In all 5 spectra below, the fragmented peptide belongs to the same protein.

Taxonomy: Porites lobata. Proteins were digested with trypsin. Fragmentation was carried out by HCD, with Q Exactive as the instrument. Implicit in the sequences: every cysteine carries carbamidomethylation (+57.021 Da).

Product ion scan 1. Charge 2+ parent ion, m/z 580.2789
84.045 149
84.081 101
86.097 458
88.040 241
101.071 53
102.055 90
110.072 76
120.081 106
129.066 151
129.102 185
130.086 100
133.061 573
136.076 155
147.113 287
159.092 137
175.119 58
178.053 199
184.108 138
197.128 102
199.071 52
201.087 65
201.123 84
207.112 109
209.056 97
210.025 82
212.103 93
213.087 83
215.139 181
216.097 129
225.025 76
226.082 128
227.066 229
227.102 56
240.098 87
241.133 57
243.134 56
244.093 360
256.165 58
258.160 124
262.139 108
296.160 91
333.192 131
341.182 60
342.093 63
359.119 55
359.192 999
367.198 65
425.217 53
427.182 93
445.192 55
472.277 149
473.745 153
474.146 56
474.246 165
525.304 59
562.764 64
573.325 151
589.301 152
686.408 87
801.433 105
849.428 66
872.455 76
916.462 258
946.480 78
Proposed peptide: DQDDLTLPDK
P(correct): 99%
Peak identities:
147.113 → y1
262.139 → y2
359.192 → y3
472.277 → y4
573.325 → y5
686.408 → y6
801.433 → y7
916.462 → y8
244.093 → b2
359.119 → b3
474.146 → b4
129.102 → y1-H2O
130.086 → y1-NH3
341.182 → y3-H2O
226.082 → b2-H2O
227.066 → b2-NH3
342.093 → b3-NH3
88.040 → a1
216.097 → a2
197.128 → int LT-H2O
213.087 → int PD
215.139 → int LT
445.192 → int DDLT
84.045 → Q-NH3 immonium
84.081 → K-NH3 immonium
86.097 → L/I immonium
101.071 → Q immonium

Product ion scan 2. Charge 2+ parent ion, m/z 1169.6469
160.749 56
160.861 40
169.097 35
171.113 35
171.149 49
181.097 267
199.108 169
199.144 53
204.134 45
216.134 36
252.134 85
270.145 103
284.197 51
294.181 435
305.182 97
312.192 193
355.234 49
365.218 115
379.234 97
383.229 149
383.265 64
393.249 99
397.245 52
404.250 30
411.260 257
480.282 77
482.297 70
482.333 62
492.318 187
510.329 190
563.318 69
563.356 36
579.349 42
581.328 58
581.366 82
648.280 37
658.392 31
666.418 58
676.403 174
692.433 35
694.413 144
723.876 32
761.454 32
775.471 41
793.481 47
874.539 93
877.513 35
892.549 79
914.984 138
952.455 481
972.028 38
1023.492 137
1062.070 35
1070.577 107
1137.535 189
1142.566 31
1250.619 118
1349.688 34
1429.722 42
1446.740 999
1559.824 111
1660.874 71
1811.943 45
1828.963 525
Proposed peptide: VVPTLPATLPVINAPGSCFVTGK
P(correct): 99%
Peak identities:
204.134 → y2
305.182 → y3
404.250 → y4
952.455 → y9
1023.492 → y10
1137.535 → y11
1250.619 → y12
1349.688 → y13
1446.740 → y14
723.876 → y14++
1559.824 → y15
1660.874 → y16
1828.963 → y18
914.984 → y18++
1070.577 → y21++
199.144 → b2
397.245 → b4
510.329 → b5
892.549 → b9
1429.722 → y14-NH3
1811.943 → y18-NH3
1062.070 → y21-NH3++
379.234 → b4-H2O
492.318 → b5-H2O
761.454 → b8-H2O
874.539 → b9-H2O
171.149 → a2
482.333 → a5
169.097 → int PA
171.113 → int PT-CO
181.097 → int PT-H2O
199.108 → int PT
252.134 → int PAT-H2O
270.145 → int PAT
294.181 → int PTL-H2O
312.192 → int PTL
383.229 → int TLPA
411.260 → int VPTL
480.282 → int PTLPA
579.349 → int PATLPV
581.328 → int PTLPAT
648.280 → int PGSCFV

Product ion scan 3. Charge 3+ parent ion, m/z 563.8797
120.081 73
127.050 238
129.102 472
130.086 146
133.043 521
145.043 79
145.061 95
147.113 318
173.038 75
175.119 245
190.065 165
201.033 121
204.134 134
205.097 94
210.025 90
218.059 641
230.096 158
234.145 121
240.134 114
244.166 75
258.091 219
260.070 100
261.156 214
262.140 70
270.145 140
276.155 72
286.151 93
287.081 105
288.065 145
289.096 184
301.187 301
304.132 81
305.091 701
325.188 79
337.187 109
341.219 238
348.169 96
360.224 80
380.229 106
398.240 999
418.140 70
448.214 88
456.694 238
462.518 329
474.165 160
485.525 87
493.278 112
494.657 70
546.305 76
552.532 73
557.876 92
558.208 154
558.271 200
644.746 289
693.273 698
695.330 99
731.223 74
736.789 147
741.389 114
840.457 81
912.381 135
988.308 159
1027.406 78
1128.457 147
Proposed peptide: CGSPCTDGCHCPPGK
P(correct): 99%
Peak identities:
147.113 → y1
204.134 → y2
301.187 → y3
398.240 → y4
558.271 → y5
695.330 → y6
348.169 → y6++
912.381 → y8
456.694 → y8++
1027.406 → y9
1128.457 → y10
644.746 → y11++
693.273 → y12++
462.518 → y12+++
736.789 → y13++
218.059 → b2
305.091 → b3
129.102 → y1-H2O
130.086 → y1-NH3
380.229 → y4-H2O
287.081 → b3-H2O
133.043 → a1
190.065 → a2
557.876 → p-H2O+++
558.208 → p-NH3+++
127.050 → int GS-H2O
145.061 → int GS
230.096 → int PC-CO
258.091 → int PC
474.165 → int PCTD

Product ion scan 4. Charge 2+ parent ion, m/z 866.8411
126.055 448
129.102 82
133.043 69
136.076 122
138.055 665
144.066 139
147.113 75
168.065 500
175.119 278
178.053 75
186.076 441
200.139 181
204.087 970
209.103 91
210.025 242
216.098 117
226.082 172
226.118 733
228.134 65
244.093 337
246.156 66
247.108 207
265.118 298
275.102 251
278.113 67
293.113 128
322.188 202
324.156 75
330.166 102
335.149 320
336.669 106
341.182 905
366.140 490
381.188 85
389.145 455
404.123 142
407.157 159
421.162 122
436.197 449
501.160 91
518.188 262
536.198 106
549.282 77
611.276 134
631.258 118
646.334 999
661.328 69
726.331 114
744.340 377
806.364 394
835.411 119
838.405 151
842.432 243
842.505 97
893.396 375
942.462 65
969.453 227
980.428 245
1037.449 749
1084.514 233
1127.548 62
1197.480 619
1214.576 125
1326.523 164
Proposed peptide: EYNECGSSCPLTCR
P(correct): 99%
Peak identities:
175.119 → y1
335.149 → y2
436.197 → y3
549.282 → y4
646.334 → y5
806.364 → y6
893.396 → y7
980.428 → y8
1037.449 → y9
1197.480 → y10
1326.523 → y11
293.113 → b2
407.157 → b3
536.198 → b4
275.102 → b2-H2O
389.145 → b3-H2O
518.188 → b4-H2O
265.118 → a2
404.123 → int NEC
133.043 → C(cam) immonium
136.076 → Y immonium

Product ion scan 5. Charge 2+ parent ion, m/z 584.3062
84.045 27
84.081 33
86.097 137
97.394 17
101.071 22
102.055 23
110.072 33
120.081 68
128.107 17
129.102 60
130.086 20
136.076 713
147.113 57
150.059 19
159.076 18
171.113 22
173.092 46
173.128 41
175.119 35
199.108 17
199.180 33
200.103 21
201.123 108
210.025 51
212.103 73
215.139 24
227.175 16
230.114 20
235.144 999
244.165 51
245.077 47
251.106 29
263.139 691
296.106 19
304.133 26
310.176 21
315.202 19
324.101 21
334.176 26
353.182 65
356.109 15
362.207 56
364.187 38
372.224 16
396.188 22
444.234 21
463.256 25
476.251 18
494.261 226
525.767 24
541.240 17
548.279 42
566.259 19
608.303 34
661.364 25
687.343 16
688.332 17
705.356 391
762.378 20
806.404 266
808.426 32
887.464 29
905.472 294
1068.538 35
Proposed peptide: VYVTPNPSYK
P(correct): 99%
Peak identities:
147.113 → y1
310.176 → y2
494.261 → y4
608.303 → y5
705.356 → y6
353.182 → y6++
806.404 → y7
905.472 → y8
1068.538 → y9
263.139 → b2
362.207 → b3
463.256 → b4
129.102 → y1-H2O
130.086 → y1-NH3
476.251 → y4-H2O
687.343 → y6-H2O
688.332 → y6-NH3
887.464 → y8-H2O
444.234 → y8-H2O++
525.767 → y9-H2O++
235.144 → a2
171.113 → int TP-CO
173.128 → int VT-CO
199.108 → int TP
201.123 → int VT
212.103 → int PN
364.187 → int YVT
396.188 → int PNPS
84.081 → K-NH3 immonium
136.076 → Y immonium

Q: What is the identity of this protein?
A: Uncharacterized protein (PLOB_00033633, A0ABN8P0M1).